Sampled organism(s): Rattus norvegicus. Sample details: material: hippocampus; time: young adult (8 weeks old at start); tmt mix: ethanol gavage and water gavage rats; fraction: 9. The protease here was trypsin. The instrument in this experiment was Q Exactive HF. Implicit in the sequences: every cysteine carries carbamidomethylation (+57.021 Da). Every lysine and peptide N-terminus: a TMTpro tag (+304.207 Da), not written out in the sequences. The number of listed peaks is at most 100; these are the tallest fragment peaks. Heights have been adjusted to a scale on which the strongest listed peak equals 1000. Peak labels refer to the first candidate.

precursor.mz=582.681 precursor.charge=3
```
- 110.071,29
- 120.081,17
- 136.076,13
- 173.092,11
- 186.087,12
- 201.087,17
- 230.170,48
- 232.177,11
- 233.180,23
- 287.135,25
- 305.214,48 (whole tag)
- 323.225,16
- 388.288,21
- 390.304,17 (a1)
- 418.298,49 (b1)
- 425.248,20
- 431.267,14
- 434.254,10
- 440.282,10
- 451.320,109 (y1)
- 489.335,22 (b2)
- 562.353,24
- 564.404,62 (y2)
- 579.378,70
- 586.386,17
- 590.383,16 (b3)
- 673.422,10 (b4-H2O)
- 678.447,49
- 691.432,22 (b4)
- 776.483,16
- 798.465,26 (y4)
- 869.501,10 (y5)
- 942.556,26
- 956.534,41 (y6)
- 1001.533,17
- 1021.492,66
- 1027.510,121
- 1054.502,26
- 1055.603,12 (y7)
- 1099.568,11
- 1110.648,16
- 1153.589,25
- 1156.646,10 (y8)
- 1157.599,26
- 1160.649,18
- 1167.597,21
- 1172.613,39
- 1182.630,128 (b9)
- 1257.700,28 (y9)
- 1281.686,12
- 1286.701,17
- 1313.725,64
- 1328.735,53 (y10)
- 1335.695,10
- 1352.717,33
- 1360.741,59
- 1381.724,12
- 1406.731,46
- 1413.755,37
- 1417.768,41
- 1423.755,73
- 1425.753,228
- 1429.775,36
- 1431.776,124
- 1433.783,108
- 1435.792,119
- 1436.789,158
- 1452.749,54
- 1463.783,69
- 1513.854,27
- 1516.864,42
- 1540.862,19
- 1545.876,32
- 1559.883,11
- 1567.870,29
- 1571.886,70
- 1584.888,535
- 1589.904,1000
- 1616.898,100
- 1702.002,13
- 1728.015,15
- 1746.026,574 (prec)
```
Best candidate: LATTVSAPDLK with a sodium ion in place of a proton (+21.982 Da); the site is not settled
Estimated confidence: 40%
Observed mass: 1745.021 Da